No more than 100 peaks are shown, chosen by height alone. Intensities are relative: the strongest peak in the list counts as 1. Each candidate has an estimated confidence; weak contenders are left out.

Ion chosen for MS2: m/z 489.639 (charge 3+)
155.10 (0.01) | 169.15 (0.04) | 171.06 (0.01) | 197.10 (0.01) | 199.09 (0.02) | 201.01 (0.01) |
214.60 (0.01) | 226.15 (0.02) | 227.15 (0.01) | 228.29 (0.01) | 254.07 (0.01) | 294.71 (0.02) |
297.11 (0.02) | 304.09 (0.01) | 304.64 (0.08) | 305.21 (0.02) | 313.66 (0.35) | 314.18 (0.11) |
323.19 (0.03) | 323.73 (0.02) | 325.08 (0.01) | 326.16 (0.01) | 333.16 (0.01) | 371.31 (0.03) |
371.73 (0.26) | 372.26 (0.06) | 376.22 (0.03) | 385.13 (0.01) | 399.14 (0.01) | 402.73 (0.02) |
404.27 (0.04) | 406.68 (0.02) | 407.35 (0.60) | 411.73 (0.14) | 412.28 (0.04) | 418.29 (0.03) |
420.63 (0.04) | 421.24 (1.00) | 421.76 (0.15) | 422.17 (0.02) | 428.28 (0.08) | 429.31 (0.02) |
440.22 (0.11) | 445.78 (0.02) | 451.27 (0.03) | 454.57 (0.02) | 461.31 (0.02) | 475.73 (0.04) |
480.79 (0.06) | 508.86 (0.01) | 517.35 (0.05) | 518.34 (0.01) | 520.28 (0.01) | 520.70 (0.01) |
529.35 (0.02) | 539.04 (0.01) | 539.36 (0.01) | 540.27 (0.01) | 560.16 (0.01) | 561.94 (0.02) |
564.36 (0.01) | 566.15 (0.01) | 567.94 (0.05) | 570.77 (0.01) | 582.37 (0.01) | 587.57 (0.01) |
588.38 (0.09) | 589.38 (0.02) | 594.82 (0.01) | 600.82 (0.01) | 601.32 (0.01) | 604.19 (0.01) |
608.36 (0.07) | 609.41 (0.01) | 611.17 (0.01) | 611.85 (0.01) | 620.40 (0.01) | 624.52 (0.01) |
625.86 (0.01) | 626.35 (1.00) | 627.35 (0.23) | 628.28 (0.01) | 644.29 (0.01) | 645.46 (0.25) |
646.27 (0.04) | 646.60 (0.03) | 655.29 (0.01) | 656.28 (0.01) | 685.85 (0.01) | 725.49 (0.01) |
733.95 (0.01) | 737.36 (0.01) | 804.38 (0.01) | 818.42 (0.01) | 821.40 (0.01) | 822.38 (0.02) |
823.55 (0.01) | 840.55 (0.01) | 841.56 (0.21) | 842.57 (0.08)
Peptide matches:
1. (tmtpro)-VIAGPVPTPVGR, probability 0.99
Theoretical neutral mass: 1465.8941 Da
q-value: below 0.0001
Protein match: Lactoylglutathione lyase-related lyase (KY5_6837c, A0A291QK87)
Residues: 85-96
Species: Streptomyces formicae
Observed mass: 1465.895 Da
Fragment ions:
428.28,y4
529.35,y5 +T
626.35,y6 +P
313.66,y6²⁺
411.73,y8²⁺ +PV
440.22,y9²⁺ +G
475.73,y10²⁺ +A
404.27,b1 +(tmtpro)-V
517.35,b2 +I
588.38,b3 +A
645.46,b4 +G
371.73,b5²⁺ +P
841.56,b6 +V
421.24,b6²⁺
608.36,y6-H2O
304.64,y6-H2O²⁺
402.73,y8-H2O²⁺
376.22,a1
429.31,y4 13C
518.34,b2 13C
589.38,b3 13C
609.41,y6-H2O 13C
627.35,y6 13C
646.27,b4 13C
842.57,b6 13C

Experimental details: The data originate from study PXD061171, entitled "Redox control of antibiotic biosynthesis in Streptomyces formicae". Sample source (organism): Streptomyces formicae. Sample details: material: whole-cell biomass; medium: SFM agar; time: 5 days growth. The proteins were cleaved with trypsin. Tandem mass spectra were obtained on Orbitrap Eclipse by means of CID fragmentation. Fragments were measured at unit resolution, so match them within 0.5 m/z.